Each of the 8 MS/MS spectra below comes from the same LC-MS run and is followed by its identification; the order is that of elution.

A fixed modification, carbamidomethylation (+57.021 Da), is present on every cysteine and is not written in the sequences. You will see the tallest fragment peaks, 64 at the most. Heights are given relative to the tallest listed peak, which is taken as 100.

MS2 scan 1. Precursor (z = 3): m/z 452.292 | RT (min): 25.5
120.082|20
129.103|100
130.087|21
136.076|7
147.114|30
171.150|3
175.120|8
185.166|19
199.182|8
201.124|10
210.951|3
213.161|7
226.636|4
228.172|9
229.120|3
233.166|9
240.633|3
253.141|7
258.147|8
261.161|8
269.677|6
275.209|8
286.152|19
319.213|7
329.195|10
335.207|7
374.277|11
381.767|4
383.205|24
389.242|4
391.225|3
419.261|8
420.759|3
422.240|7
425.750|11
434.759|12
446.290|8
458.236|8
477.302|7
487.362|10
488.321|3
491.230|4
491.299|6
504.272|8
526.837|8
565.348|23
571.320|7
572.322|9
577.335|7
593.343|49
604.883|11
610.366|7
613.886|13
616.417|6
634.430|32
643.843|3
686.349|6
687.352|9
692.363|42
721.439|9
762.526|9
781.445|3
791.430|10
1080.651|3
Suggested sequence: REPPLKFIVKK
Confidence in the match: near certain
Measured neutral mass: 1353.854 Da
Fragment assignments:
  120.082 immonium F
  129.103 y1-H2O
  130.087 y1-NH3
  147.114 y1
  185.166 internal IV-CO
  213.161 internal IV
  228.172 internal VK
  233.166 internal FI-CO
  240.633 b4²⁺
  261.161 internal FI
  275.209 y2
  286.152 b2
  374.277 y3
  381.767 y6²⁺
  383.205 b3
  425.750 b7-H2O²⁺
  434.759 b7²⁺
  446.290 p-H2O³⁺
  487.362 y4
  488.321 internal KFIV
  491.299 b8²⁺
  565.348 a5
  593.343 b5
  604.883 b10²⁺
  634.430 y5
  721.439 b6
  762.526 y6
  1080.651 b9

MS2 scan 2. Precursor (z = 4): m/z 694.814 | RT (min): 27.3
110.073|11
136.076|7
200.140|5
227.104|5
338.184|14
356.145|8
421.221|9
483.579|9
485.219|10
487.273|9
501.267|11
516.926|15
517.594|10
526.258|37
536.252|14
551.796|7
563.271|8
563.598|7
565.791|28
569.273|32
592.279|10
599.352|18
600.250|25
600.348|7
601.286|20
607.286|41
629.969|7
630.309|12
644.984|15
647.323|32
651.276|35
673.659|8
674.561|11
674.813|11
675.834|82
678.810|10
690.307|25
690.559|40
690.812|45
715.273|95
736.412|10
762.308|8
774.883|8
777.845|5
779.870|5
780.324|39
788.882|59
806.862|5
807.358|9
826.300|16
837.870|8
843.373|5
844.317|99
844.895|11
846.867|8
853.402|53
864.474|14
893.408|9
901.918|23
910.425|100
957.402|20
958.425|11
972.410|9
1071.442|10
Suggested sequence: RETIVHQHEYGPEENLEDDM[Oxidation]YR
Confidence in the match: near certain
Measured neutral mass: 2775.227 Da
Fragment assignments:
  110.073 immonium H
  136.076 immonium Y
  227.104 internal PE
  338.184 y2
  356.145 internal PEE
  421.221 y3-CH4SO
  485.219 y3
  501.267 b8²⁺
  526.258 b13³⁺
  536.252 y4-CH4SO
  565.791 b9²⁺
  569.273 b14³⁺
  599.352 b5
  600.250 y4
  607.286 b15³⁺
  644.984 b16³⁺
  647.323 b10²⁺
  651.276 y5-CH4SO
  675.834 b11²⁺
  678.810 p-CH4SO⁴⁺
  690.307 p-H2O⁴⁺
  690.559 p-NH3⁴⁺
  690.812 p-NH3⁴⁺ isotope
  715.273 y5
  736.412 b6
  779.870 b13-H2O²⁺
  780.324 y6-CH4SO
  788.882 b13²⁺
  826.300 y6-H2O
  844.317 y6
  844.895 b14-NH3²⁺
  853.402 b14²⁺
  864.474 b7
  893.408 y7-CH4SO
  901.918 b15-NH3²⁺
  910.425 b15²⁺
  957.402 y7
  1071.442 y8

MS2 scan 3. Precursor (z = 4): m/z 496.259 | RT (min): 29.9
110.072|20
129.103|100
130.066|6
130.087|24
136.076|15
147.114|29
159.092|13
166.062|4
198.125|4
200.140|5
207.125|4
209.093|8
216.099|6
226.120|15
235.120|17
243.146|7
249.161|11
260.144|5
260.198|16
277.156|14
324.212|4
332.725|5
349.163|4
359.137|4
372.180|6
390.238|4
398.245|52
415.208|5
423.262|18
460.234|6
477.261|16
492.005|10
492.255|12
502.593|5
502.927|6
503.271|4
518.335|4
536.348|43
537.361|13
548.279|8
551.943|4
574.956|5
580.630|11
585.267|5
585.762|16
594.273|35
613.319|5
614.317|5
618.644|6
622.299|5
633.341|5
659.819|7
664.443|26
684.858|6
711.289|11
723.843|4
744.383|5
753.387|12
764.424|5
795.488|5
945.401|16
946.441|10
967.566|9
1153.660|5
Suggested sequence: KNPHHSQWGDMKLYLK
Confidence in the match: near certain
Measured neutral mass: 1981.007 Da
Fragment assignments:
  110.072 immonium H
  129.103 y1-H2O
  130.087 y1-NH3
  136.076 immonium Y
  147.114 y1
  159.092 immonium W
  207.125 internal PH-CO
  216.099 internal SQ
  226.120 b2-NH3
  235.120 internal PH
  243.146 b2
  249.161 internal LY-CO
  260.144 internal MK
  260.198 y2
  277.156 internal LY
  324.212 y5-NH3²⁺
  332.725 y5²⁺
  349.163 internal NPH
  359.137 internal WGD
  372.180 internal PHH
  390.238 internal LYL
  398.245 y6²⁺
  415.208 b7²⁺
  423.262 y3
  460.234 b4-NH3
  477.261 b4
  492.005 p-NH3⁴⁺
  492.255 p-NH3⁴⁺ isotope
  502.593 y12³⁺
  502.927 y12³⁺ isotope
  518.335 y4-H2O
  536.348 y4
  548.279 y13³⁺
  580.630 y14³⁺
  585.267 b10-H2O²⁺
  585.762 b10-NH3²⁺
  594.273 b10²⁺
  614.317 b5
  618.644 y15³⁺
  664.443 y5
  684.858 y11²⁺
  723.843 b12²⁺
  744.383 y12-H2O²⁺
  753.387 y12²⁺
  795.488 y6

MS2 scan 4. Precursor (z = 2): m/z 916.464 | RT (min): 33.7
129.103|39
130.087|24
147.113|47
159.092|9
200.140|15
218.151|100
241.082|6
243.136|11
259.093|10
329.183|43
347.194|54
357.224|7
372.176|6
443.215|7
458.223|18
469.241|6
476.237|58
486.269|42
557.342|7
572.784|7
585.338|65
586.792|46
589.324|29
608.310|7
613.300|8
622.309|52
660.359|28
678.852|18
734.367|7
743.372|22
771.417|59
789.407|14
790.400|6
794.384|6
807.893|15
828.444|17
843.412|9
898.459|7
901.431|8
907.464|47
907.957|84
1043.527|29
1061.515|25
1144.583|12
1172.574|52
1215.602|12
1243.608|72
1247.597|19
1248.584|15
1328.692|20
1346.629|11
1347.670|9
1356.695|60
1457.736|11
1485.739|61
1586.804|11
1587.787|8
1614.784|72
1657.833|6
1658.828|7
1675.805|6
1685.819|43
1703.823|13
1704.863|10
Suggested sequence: RSLEVWGSQEALEEAK
Confidence in the match: near certain
Measured neutral mass: 1830.913 Da
Fragment assignments:
  129.103 y1-H2O
  130.087 y1-NH3
  147.113 y1
  159.092 immonium W
  200.140 y2-H2O
  218.151 y2
  241.082 internal EE-H2O
  243.136 internal LE
  259.093 internal EE
  329.183 y3-H2O
  347.194 y3
  357.224 b3
  372.176 internal LEE
  443.215 internal EALE
  458.223 y4-H2O
  469.241 b4-NH3
  476.237 y4
  486.269 b4
  557.342 a5
  585.338 b5
  586.792 b10²⁺
  589.324 y5
  613.300 b11-H2O²⁺
  622.309 b11²⁺
  660.359 y6
  678.852 b12²⁺
  734.367 b13-H2O²⁺
  743.372 b13²⁺
  771.417 b6
  789.407 y7
  807.893 b14²⁺
  828.444 b7
  843.412 b15²⁺
  907.464 p-H2O²⁺
  907.957 p-NH3²⁺
  1043.527 b9
  1061.515 y10
  1144.583 a10
  1172.574 b10
  1243.608 b11
  1247.597 y11
  1328.692 a12
  1356.695 b12
  1457.736 a13
  1485.739 b13
  1614.784 b14
  1657.833 a15
  1658.828 a15 isotope
  1685.819 b15

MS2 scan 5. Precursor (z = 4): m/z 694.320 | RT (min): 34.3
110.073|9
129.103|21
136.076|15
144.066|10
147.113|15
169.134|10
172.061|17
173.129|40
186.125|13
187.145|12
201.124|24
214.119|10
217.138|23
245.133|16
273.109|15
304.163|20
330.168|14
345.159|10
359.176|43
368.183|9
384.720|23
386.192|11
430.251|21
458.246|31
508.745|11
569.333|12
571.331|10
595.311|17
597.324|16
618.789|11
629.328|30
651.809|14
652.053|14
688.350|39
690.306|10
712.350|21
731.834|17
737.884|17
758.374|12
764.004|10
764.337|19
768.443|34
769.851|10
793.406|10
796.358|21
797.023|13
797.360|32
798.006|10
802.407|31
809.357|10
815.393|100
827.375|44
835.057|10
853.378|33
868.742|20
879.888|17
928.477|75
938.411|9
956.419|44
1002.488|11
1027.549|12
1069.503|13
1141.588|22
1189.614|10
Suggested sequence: [Acetyl]-ETIVHQHEYGPEENLEDDMYRK
Confidence in the match: near certain
Measured neutral mass: 2773.251 Da
Fragment assignments:
  110.073 immonium H
  129.103 y1-H2O
  136.076 immonium Y
  144.066 a1
  147.113 y1
  172.061 b1
  273.109 b2
  368.183 b3-H2O
  386.192 b3
  508.745 b8²⁺
  597.324 y4
  618.789 b10²⁺
  712.350 y5
  731.834 b12²⁺
  764.004 y18³⁺
  764.337 y18³⁺ isotope
  769.851 y12²⁺
  796.358 b13²⁺
  797.023 y19³⁺
  797.360 y19³⁺ isotope
  809.357 y6-H2O
  827.375 y6
  853.378 b14²⁺
  879.888 y14²⁺
  938.411 y7-H2O
  956.419 y7
  1069.503 y8

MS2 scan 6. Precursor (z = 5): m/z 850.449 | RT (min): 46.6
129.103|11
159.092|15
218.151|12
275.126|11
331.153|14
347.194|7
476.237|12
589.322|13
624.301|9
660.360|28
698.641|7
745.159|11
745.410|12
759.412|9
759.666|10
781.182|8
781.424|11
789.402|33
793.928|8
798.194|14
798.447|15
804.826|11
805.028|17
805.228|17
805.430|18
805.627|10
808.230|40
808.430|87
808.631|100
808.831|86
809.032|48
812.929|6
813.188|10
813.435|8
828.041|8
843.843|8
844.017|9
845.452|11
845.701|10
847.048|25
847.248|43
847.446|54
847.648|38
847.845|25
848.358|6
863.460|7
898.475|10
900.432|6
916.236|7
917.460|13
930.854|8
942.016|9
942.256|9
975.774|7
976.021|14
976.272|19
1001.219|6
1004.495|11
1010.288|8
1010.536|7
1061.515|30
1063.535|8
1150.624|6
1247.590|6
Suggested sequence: NPHHSQWGDMKLYLKLQIVKRSLEVWGSQEALEEAK
Confidence in the match: very likely
Measured neutral mass: 4247.209 Da
Fragment assignments:
  129.103 y1-H2O
  159.092 immonium W
  218.151 y2
  331.153 b3-H2O
  347.194 y3
  476.237 y4
  589.322 y5
  624.301 y11²⁺
  660.360 y6
  789.402 y7
  808.230 y34⁵⁺
  808.430 y34⁵⁺ isotope
  808.631 y34⁵⁺ 2nd isotope
  808.831 y34⁵⁺ 3rd isotope
  847.048 p-NH3⁵⁺
  847.248 p-NH3⁵⁺ isotope
  847.446 p-NH3⁵⁺ 2nd isotope
  847.648 p-NH3⁵⁺ 3rd isotope
  900.432 y8-NH3
  917.460 y8
  1001.219 b25³⁺
  1004.495 y9
  1061.515 y10
  1150.624 y20²⁺
  1247.590 y11

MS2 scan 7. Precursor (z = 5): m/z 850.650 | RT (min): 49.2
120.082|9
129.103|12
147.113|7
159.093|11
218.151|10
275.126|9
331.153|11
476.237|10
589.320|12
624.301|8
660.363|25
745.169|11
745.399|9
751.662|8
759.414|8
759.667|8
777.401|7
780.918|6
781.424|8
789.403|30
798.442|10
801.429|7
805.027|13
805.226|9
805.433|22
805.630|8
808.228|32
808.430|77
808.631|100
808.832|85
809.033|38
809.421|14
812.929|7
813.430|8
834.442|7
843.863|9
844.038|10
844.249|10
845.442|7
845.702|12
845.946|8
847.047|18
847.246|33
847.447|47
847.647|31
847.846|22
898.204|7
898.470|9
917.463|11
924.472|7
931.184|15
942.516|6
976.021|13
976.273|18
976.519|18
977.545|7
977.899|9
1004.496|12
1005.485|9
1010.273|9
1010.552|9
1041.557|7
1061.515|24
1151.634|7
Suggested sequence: NPHHSQWGDMKLYLKLQIVKRSLEVWGSQEALEEAK isolated at M+1
Confidence in the match: very likely
Measured neutral mass: 4248.214 Da (M+1 peak)
Fragment assignments:
  129.103 y1-H2O
  147.113 y1
  159.093 immonium W
  218.151 y2
  331.153 b3-H2O
  476.237 y4
  589.320 y5
  624.301 y11²⁺
  660.363 y6
  789.403 y7
  808.228 y34⁵⁺
  808.430 y34⁵⁺ isotope
  808.631 y34⁵⁺ 2nd isotope
  808.832 y34⁵⁺ 3rd isotope
  847.047 p-NH3⁵⁺
  847.246 p-NH3⁵⁺ isotope
  847.447 p-NH3⁵⁺ 2nd isotope
  847.647 p-NH3⁵⁺ 3rd isotope
  917.463 y8
  977.545 y25³⁺
  1004.496 y9
  1061.515 y10

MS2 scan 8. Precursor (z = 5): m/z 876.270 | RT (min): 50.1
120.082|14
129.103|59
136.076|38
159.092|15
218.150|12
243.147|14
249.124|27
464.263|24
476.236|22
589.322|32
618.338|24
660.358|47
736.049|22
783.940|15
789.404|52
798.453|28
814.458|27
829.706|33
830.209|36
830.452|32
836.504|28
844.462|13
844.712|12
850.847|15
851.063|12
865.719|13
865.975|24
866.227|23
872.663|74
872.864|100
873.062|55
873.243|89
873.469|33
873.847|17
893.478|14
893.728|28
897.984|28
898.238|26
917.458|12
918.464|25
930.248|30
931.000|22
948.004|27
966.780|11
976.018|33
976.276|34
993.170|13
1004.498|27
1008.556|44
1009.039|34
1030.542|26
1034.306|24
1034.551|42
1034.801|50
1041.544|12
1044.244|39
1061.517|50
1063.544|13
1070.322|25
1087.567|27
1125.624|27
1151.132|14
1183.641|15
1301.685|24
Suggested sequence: KNPHHSQWGDMKLYLKLQIVKRSLEVWGSQEALEEAK isolated at M+1
Confidence in the match: very likely
Measured neutral mass: 4376.314 Da (M+1 peak)
Fragment assignments:
  129.103 y1-H2O
  136.076 immonium Y
  159.092 immonium W
  218.150 y2
  243.147 b2
  476.236 y4
  589.322 y5
  660.358 y6
  789.404 y7
  872.663 p-NH3⁵⁺
  872.864 p-NH3⁵⁺ isotope
  873.062 p-NH3⁵⁺ 2nd isotope
  917.458 y8
  918.464 b15²⁺
  1004.498 y9
  1030.542 b17-NH3²⁺
  1061.517 y10

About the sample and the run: The sample is from Homo sapiens. Proteolytic enzyme: trypsin. Fragmented using HCD.